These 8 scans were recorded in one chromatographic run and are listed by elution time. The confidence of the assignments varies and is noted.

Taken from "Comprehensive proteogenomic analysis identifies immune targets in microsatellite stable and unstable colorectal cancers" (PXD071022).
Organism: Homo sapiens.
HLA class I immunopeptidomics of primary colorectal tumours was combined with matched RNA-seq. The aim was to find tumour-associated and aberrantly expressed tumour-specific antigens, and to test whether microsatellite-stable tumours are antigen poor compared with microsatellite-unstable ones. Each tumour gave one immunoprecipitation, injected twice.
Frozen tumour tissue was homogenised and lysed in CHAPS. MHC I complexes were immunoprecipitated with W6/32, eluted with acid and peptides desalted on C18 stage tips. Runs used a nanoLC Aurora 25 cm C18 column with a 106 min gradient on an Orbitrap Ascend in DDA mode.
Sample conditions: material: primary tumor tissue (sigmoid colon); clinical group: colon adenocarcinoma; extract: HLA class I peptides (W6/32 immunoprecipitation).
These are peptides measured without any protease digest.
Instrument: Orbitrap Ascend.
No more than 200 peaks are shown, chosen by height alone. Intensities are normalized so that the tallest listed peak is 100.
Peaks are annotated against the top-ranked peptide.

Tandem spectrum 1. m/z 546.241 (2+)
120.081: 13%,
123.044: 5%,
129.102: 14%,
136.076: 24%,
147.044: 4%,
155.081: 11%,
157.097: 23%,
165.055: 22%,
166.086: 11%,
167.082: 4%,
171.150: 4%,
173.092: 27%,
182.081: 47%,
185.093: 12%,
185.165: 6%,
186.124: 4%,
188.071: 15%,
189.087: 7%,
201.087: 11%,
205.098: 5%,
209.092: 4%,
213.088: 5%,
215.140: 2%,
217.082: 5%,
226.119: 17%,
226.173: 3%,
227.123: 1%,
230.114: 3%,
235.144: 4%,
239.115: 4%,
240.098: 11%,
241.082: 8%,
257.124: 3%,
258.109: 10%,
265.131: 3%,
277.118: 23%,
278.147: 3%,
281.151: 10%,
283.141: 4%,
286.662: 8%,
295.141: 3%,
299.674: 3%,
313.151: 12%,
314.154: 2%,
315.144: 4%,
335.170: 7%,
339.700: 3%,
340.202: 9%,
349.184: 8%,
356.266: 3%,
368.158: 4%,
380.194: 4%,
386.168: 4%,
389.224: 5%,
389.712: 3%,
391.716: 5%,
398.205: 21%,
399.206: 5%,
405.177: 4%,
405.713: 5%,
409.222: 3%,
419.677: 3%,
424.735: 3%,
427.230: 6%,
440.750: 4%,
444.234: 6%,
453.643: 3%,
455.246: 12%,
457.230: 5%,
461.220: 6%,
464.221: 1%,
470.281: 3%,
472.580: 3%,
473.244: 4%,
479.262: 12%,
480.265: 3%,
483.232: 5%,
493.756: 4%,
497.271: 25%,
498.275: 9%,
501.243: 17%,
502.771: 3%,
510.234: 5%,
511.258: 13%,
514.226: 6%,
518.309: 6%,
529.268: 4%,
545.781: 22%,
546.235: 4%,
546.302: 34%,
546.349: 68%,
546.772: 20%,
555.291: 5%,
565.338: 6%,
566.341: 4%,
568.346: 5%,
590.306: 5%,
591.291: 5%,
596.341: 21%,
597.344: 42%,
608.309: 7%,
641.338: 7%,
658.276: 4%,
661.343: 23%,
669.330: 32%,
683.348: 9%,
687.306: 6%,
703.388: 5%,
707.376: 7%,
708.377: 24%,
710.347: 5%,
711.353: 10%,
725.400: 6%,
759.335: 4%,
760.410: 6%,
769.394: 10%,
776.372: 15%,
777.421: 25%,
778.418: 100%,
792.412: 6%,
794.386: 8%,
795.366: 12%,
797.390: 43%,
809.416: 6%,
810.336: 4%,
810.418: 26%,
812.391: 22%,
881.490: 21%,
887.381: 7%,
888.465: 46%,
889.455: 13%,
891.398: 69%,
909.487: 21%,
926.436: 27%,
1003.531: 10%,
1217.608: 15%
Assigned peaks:
| m/z | ion |
|---|---|
| 205.098 | y1 +W |
| 590.306 | y4 +RTQ |
| 661.343 | y5 +A |
| 776.372 | y6 +D |
| 891.398 | y7 +D |
| 201.087 | b2 +AE |
| 658.276 | b6 |
| 759.335 | b7 +T |
| 887.381 | b8 +Q |
| 315.144 | y2-H2O |
| 173.092 | a2 |
Top hit: AEDDARTQW
Probability: 90%
Protein: Adipocyte enhancer-binding protein 1 (AEBP1, Q8IUX7)
Location: 435-443
Likely also present: SPQPDGKVVY [z=2] - y1 182.081, b2 185.093, y2 281.151, b3 313.151, y5 565.338, b7 710.347, y7 777.421, b8 809.416

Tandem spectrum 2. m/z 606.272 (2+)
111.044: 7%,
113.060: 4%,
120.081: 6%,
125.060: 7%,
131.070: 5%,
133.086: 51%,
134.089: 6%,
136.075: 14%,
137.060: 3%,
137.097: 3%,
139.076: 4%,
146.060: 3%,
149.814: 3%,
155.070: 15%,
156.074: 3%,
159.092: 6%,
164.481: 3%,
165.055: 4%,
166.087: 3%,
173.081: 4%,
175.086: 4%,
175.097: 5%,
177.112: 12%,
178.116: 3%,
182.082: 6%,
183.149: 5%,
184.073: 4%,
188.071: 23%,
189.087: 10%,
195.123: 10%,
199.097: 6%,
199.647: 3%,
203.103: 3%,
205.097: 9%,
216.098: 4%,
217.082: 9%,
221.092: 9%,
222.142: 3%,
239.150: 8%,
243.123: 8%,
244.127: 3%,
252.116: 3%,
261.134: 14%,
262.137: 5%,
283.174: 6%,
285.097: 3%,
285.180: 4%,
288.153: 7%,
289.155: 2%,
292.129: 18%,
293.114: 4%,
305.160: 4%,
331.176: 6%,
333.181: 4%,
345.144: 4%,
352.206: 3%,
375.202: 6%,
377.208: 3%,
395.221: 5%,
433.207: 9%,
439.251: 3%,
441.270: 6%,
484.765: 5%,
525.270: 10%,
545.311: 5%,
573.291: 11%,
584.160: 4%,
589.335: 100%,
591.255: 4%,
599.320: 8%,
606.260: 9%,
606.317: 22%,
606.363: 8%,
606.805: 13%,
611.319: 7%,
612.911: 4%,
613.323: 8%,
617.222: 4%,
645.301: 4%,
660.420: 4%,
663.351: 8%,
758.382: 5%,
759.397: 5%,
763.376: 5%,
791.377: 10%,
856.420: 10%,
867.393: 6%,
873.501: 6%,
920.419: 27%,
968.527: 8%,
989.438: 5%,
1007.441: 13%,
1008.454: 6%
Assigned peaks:
| m/z | ion |
|---|---|
| 205.097 | y1 +W |
| 292.129 | y2 +S |
| 217.082 | b2 +SE |
| 591.255 | b5 +M[+15.9949]RA |
| 791.377 | b7 +SL |
| 920.419 | b8 +E |
| 1007.441 | b9 +S |
| 856.420 | b8-CH4SO |
| 989.438 | b9-H2O |
| 189.087 | a2 |
| 763.376 | a7 |
| 159.092 | W immonium |
Top hit: SEM[+15.9949]RASLESW
Probability: 99%
Protein: 2'-5'-oligoadenylate synthase 3 (OAS3, Q9Y6K5)
Location: 99-108

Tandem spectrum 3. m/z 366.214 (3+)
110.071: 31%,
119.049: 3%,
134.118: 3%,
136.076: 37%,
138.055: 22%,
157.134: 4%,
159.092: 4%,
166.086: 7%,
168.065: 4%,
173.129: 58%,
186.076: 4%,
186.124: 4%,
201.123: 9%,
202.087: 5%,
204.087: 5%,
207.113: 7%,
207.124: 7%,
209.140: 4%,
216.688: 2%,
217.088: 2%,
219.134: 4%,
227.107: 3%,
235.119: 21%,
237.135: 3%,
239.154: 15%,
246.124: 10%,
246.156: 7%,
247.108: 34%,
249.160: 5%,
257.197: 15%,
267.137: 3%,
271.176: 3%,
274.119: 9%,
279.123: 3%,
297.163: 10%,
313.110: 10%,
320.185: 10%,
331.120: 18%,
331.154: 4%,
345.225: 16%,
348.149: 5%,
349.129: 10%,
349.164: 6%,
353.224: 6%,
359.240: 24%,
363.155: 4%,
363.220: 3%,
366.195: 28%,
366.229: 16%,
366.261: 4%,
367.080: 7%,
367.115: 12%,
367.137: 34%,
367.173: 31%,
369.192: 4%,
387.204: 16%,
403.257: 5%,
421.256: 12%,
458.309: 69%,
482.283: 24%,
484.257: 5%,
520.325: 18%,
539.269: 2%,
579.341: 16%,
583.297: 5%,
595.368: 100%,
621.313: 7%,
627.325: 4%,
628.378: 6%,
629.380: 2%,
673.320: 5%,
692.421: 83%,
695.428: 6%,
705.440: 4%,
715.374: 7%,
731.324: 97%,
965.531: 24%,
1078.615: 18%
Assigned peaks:
| m/z | ion |
|---|---|
| 359.240 | y3 +ARL |
| 458.309 | y4 +V |
| 595.368 | y5 +H |
| 692.421 | y6 +P |
| 403.257 | y7(2+) +L |
| 965.531 | b8 |
| 271.176 | y2-NH3 |
| 274.119 | b2-H2O |
| 387.204 | b3-H2O |
| 484.257 | b4-H2O |
| 621.313 | b5-H2O |
| 207.124 | int(PH-CO) |
| 209.140 | int(HV-CO) |
| 235.119 | int(PH) |
| 237.135 | int(HV) |
| 110.071 | H immonium |
| 136.076 | Y immonium |
Top hit: QYLPHVARL
Probability: 99%
Protein: Surfeit locus protein 4 (SURF4, O15260)
Location: 23-31

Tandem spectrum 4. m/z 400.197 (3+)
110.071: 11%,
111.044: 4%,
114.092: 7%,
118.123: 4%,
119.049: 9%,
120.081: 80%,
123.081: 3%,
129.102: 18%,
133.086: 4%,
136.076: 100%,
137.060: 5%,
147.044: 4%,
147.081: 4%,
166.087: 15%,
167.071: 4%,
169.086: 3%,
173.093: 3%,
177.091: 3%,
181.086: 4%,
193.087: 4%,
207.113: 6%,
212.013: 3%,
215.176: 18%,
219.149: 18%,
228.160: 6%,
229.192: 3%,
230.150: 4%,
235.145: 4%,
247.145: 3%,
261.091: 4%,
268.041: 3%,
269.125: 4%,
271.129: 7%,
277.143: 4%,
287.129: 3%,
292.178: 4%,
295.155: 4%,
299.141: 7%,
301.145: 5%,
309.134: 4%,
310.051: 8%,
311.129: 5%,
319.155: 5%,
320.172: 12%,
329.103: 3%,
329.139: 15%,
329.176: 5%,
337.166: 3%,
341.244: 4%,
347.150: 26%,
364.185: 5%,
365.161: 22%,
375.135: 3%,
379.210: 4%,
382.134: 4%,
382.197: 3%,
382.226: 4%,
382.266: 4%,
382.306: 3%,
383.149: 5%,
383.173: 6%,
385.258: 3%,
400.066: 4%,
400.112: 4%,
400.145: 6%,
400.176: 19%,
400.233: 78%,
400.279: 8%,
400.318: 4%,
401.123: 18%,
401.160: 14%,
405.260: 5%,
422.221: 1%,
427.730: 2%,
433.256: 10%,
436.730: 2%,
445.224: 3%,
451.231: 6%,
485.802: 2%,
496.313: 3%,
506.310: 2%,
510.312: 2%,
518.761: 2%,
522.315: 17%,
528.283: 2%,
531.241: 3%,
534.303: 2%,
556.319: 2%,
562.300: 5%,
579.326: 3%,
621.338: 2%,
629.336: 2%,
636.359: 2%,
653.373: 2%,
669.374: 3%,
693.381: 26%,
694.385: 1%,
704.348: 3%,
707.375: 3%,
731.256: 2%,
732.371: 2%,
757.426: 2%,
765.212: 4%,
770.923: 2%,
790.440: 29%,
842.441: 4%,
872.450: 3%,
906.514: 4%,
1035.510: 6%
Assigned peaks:
| m/z | ion |
|---|---|
| 166.087 | y1 +F |
| 528.283 | y4 +KSF |
| 629.336 | y5 +T |
| 757.426 | y6 +K |
| 379.210 | y6(2+) |
| 872.450 | y7 +D |
| 436.730 | y7(2+) |
| 1035.510 | y8 +Y |
| 427.730 | y7-H2O(2+) |
| 299.141 | a2 |
| 120.081 | F immonium |
| 136.076 | Y immonium |
Top hit: YYDKTKSFF
Probability: 99%
Protein: Protein LSM14 homolog A (LSM14A, Q8ND56)
Location: 362-370

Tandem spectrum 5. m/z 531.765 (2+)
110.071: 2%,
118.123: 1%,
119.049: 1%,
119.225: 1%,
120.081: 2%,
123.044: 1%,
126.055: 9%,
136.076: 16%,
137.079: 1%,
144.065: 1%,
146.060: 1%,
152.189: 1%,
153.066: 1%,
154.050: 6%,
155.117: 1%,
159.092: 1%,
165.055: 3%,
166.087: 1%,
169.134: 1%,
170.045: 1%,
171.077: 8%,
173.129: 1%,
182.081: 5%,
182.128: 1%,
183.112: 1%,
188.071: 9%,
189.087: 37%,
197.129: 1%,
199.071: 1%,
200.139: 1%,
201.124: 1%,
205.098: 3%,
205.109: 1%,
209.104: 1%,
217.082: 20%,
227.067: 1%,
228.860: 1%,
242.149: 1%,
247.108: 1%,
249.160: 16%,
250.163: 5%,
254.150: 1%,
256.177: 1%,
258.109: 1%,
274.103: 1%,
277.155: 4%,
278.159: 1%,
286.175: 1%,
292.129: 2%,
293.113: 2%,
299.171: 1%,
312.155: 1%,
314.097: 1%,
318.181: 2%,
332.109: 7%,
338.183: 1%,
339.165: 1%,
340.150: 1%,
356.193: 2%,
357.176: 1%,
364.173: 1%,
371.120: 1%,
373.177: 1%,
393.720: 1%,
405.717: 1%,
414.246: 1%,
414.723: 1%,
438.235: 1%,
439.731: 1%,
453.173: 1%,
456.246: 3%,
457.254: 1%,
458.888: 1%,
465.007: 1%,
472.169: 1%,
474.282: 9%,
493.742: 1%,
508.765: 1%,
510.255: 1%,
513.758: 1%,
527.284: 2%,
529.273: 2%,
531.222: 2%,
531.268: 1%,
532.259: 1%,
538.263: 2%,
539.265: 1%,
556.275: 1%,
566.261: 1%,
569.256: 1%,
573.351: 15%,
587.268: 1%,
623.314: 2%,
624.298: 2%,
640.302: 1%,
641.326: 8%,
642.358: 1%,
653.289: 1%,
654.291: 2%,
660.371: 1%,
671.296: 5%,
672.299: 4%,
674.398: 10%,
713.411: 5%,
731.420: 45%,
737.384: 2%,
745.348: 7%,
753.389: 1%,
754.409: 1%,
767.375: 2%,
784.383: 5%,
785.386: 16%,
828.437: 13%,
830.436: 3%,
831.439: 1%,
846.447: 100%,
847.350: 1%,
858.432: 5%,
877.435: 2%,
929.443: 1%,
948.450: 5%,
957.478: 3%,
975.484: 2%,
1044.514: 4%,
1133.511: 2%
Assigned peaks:
| m/z | ion |
|---|---|
| 205.098 | y1 +W |
| 318.181 | y2 +I |
| 474.282 | y3 +R |
| 573.351 | y4 +V |
| 674.398 | y5 +T |
| 731.420 | y6 +G |
| 846.447 | y7 +D |
| 975.484 | y8 +E |
| 217.082 | b2 +SE |
| 332.109 | b3 +D |
| 745.348 | b7 |
| 373.177 | b7(2+) |
| 858.432 | b8 +I |
| 713.411 | y6-H2O |
| 828.437 | y7-H2O |
| 414.723 | y7-H2O(2+) |
| 957.478 | y8-H2O |
| 199.071 | b2-H2O |
| 314.097 | b3-H2O |
| 371.120 | b4-H2O |
| 472.169 | b5-H2O |
| 364.173 | b7-H2O(2+) |
| 189.087 | a2 |
| 830.436 | a8 |
| 173.129 | int(TV-CO) |
| 183.112 | int(TV-H2O) |
| 201.124 | int(TV) |
| 256.177 | int(VR) |
| 274.103 | int(DGT) |
| 414.246 | int(GTVR) |
| 159.092 | W immonium |
| 831.439 | a8+i |
Top hit: SEDGTVRIW
Probability: 75%
Other candidates: SEDGTVRLW 20%
Likely also present: QEVVANLQY [z=2] - y1 182.081, b2 258.109, b3 357.176, b4 456.246, b5 527.284, b6 641.326, b7 754.409

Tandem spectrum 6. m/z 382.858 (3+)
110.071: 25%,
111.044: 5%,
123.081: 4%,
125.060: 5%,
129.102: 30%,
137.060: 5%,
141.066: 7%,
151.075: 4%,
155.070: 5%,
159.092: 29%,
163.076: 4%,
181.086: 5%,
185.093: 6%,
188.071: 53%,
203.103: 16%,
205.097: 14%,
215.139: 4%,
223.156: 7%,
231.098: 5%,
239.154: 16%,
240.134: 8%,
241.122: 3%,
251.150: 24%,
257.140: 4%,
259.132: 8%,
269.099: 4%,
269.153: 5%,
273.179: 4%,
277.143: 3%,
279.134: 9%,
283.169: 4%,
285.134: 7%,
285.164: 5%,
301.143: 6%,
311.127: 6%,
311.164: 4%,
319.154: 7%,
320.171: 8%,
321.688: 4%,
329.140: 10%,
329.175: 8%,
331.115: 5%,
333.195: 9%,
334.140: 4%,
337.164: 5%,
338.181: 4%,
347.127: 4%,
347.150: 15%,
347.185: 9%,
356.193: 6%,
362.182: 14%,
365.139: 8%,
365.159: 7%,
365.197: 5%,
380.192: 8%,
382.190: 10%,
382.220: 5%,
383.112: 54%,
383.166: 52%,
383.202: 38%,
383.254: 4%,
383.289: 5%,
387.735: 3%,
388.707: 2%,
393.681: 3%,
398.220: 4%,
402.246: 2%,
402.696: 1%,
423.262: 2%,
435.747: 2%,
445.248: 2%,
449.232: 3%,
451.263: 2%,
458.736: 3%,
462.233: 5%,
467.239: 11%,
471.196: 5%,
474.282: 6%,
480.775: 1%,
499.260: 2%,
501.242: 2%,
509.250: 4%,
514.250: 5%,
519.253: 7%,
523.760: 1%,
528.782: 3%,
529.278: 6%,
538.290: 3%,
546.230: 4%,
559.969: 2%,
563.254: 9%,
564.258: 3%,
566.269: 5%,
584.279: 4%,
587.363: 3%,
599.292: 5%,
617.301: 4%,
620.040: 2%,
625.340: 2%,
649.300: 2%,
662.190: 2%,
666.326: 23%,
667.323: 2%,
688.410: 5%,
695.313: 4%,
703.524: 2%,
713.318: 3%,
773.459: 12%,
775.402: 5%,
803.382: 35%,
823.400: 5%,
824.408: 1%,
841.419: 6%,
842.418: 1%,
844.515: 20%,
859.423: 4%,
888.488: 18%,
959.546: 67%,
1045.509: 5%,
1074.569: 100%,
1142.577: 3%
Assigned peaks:
| m/z | ion |
|---|---|
| 205.097 | y1 +W |
| 333.195 | y2 +K |
| 462.233 | y3 +E |
| 519.253 | y4 +G |
| 666.326 | y5 +F |
| 803.382 | y6 +H |
| 458.736 | y7(2+) +L |
| 1045.509 | y8 +E |
| 231.098 | b2 +TE |
| 241.122 | b4(2+) +LH |
| 501.242 | y4-H2O |
| 649.300 | y5-NH3 |
| 393.681 | y6-NH3(2+) |
| 514.250 | y8-H2O(2+) |
| 203.103 | a2 |
| 334.140 | int(FGE) |
| 362.182 | int(ELH-H2O) |
| 380.192 | int(ELH) |
| 398.220 | int(LHF) |
| 471.196 | int(HFGE) |
| 110.071 | H immonium |
| 159.092 | W immonium |
| 667.323 | y5+i |
Top hit: TELHFGEKW
Probability: 99%
Protein: 1-phosphatidylinositol 4,5-bisphosphate phosphodiesterase gamma-2 (PLCG2, P16885)
Location: 524-532
Likely also present: ADDRTIRIW [z=3] - y3 474.282, y4 587.363, y5 688.410, y6 844.515, y7 959.546, y8 1074.569

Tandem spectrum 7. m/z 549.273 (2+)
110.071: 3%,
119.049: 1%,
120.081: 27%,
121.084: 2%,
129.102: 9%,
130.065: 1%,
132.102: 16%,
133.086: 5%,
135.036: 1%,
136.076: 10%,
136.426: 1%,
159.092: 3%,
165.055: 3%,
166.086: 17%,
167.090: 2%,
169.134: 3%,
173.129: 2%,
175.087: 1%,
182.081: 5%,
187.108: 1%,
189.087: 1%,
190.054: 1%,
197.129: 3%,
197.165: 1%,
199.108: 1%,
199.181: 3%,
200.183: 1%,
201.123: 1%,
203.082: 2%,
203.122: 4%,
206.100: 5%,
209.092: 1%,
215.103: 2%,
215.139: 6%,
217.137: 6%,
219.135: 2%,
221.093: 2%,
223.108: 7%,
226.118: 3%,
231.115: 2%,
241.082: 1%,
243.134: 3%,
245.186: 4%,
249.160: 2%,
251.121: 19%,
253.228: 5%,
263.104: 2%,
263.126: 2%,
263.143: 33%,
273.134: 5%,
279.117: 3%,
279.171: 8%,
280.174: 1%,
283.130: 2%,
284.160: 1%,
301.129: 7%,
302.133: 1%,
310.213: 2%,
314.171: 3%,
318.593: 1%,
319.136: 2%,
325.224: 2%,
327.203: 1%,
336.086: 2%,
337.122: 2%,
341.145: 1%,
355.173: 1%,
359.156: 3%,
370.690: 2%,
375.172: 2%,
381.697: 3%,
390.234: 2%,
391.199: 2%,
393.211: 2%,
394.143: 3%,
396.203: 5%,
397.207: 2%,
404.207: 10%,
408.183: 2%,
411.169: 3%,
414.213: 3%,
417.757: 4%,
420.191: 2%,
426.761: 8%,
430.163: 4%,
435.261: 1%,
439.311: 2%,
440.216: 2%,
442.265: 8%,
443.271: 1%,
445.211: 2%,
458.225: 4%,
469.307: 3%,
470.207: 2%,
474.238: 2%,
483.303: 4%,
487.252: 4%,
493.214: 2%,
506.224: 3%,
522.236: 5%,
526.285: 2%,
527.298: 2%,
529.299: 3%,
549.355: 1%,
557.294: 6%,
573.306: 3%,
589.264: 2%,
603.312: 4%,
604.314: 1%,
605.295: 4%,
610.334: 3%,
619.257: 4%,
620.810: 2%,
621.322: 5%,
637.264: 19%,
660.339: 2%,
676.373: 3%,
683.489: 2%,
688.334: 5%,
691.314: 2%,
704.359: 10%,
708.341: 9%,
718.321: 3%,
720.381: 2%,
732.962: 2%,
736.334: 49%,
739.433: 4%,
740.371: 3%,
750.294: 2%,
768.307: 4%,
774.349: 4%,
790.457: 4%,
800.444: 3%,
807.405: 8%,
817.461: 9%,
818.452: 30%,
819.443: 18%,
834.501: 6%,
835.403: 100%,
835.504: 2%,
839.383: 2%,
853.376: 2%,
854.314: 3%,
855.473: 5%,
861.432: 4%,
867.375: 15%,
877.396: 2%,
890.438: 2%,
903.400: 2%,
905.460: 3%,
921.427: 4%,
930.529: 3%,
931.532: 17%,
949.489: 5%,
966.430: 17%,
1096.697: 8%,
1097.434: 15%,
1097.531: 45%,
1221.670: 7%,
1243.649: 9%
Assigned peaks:
| m/z | ion |
|---|---|
| 132.102 | y1 +L |
| 263.143 | y2 +M |
| 279.117 | b2 +MF |
| 394.143 | b3 +D |
| 522.236 | b4 +K |
| 637.264 | b5 +D |
| 319.136 | b5(2+) |
| 736.334 | b6 +V |
| 835.403 | b7 +V |
| 443.271 | y4-H2O |
| 619.257 | b5-H2O |
| 718.321 | b6-H2O |
| 251.121 | a2 |
| 708.341 | a6 |
| 807.405 | a7 |
| 1097.531 | precursor |
| 314.171 | int(DVV) |
| 359.156 | int(DKD) |
| 391.199 | int(FDK) |
| 442.265 | int(KDVV) |
| 445.211 | int(DVVM) |
| 458.225 | int(DKDV) |
| 506.224 | int(FDKD) |
| 120.081 | F immonium |
| 121.084 | F immonium+i |
Top hit: MFDKDVVML
Probability: 99%
Protein: E3 ubiquitin-protein ligase UBR2 (UBR2, Q8IWV8)
Location: 690-698

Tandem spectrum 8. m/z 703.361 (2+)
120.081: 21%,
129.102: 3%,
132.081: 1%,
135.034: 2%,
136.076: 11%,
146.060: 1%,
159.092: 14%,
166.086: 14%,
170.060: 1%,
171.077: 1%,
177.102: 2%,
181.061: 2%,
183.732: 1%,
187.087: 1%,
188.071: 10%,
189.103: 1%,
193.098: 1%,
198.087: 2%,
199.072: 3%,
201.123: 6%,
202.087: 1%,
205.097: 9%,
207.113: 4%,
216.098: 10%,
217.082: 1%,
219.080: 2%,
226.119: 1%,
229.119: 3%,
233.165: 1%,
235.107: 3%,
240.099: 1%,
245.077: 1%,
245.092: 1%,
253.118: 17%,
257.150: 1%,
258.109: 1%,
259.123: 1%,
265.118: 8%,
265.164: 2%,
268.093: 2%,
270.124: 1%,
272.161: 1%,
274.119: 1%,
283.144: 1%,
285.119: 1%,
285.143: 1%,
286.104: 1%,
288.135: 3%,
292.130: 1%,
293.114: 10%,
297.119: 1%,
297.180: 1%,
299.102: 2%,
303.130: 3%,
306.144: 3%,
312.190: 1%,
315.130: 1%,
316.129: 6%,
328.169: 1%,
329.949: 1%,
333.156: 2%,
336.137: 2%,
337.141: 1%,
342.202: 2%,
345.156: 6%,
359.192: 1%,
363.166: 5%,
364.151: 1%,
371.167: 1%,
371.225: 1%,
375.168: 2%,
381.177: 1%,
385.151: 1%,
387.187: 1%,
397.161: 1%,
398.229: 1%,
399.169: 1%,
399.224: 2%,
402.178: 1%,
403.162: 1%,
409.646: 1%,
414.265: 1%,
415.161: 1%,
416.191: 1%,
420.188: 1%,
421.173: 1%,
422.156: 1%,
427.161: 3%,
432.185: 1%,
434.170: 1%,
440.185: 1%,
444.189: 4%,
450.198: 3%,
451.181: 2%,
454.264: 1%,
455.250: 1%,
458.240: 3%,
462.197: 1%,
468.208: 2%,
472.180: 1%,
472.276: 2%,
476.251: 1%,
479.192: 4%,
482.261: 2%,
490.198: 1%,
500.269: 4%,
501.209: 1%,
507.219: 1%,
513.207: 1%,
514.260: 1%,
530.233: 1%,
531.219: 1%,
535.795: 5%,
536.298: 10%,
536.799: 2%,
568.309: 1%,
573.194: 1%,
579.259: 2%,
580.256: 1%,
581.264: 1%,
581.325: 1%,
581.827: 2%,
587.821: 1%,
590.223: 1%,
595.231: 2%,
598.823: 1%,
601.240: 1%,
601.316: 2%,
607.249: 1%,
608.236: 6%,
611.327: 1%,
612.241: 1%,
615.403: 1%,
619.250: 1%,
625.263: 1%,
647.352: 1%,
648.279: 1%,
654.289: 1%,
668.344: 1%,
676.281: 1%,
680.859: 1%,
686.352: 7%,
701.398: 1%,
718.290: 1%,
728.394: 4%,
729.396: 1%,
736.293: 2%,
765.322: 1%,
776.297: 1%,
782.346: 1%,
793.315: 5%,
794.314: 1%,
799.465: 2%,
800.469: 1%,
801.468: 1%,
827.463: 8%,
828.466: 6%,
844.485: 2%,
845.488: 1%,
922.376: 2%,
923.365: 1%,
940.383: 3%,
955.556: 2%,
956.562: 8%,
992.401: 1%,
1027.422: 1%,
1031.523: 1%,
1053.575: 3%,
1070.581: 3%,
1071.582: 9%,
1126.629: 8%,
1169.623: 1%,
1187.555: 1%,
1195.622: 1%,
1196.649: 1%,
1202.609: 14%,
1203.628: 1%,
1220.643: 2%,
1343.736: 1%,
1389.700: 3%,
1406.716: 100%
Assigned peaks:
| m/z | ion |
|---|---|
| 205.097 | y1 +W |
| 336.137 | y2 +M |
| 579.259 | y4 +KD |
| 581.325 | y9(2+) |
| 245.077 | b2 +DE |
| 514.260 | b4 +IR |
| 728.394 | b6 +TL |
| 827.463 | b7 +V |
| 955.556 | b8 +K |
| 1070.581 | b9 +D |
| 535.795 | b9(2+) |
| 601.316 | b10(2+) +M |
| 187.087 | y1-H2O |
| 217.082 | a2 |
| 799.465 | a7 |
| 159.092 | W immonium |
| 337.141 | y2+i |
| 729.396 | b6+i |
| 800.469 | a7+i |
| 801.468 | a7+2i |
| 828.466 | b7+i |
Top hit: DEIRTLVKDMW
Probability: 90%
Protein: DNA replication complex GINS protein PSF2 (GINS2, Q9Y248)
Location: 111-121
Likely also present: YEWEQGFSQSF [z=2] - y1 166.086, y2 253.118, b2 293.114, y3 381.177, y4 468.208, b3 479.192, b4 608.236, b5 736.293, b6 793.315, b7 940.383, b8 1027.422